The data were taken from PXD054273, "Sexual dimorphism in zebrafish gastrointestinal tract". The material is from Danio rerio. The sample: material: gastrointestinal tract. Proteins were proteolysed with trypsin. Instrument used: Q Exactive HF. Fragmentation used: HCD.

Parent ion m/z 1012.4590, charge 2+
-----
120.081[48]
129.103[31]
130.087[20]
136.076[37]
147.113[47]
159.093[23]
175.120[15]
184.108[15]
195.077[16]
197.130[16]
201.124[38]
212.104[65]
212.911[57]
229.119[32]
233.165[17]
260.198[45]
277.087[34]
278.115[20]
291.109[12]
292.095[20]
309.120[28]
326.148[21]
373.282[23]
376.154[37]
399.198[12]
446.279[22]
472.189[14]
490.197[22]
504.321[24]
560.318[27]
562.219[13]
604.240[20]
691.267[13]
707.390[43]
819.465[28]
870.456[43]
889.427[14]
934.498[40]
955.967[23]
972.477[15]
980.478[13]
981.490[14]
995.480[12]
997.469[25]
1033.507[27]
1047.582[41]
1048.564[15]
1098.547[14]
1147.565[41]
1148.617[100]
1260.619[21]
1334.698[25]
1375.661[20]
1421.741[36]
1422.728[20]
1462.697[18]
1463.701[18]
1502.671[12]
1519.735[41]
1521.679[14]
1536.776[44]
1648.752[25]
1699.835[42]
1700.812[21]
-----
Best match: DLM(ox)EGSDLNYYFNWIK (0.99)
Modifications: oxidation on M3
Chemical formula: C93H130N20O29S
Monoisotopic mass: 2022.9033 Da
Error: +0.1 ppm
Matched intensity: 42%
Bond coverage: 14 of 15
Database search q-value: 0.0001
Protein match: V-type proton ATPase subunit H (atp6v1h, B0R0V8)
Residues: 150-165
Measured neutral mass: 2022.903 Da
Residues whose order the peaks leave open: D1-L2
Matched peaks:
  120.081 imm F
  147.113 y1
  260.198 y2
  707.390 y5
  870.456 y6
  1147.565 y8
  1519.735 y12
  201.124 a2
  136.076 imm Y
  376.154 b3
  229.119 b2
  129.103 y1-H2O
  1033.507 y7
  560.318 y4
  1648.752 y13
  159.093 imm W
  446.279 y3
  1260.619 y9
  1375.661 y10
  130.087 y1-NH3
  1463.701 y11 isotope
  1462.697 y11
  562.219 b5
  1502.671 y12-NH3
Another precursor seems to contribute: NPNYDSWTIDSDIMLIK [z=2] - b2 212.104, b3 326.148, y3 373.282, y4 504.321, b5 604.240, b6 691.267, y7 819.465, y8 934.498, y9 1047.582, y11 1334.698, y12 1421.741, y14 1699.835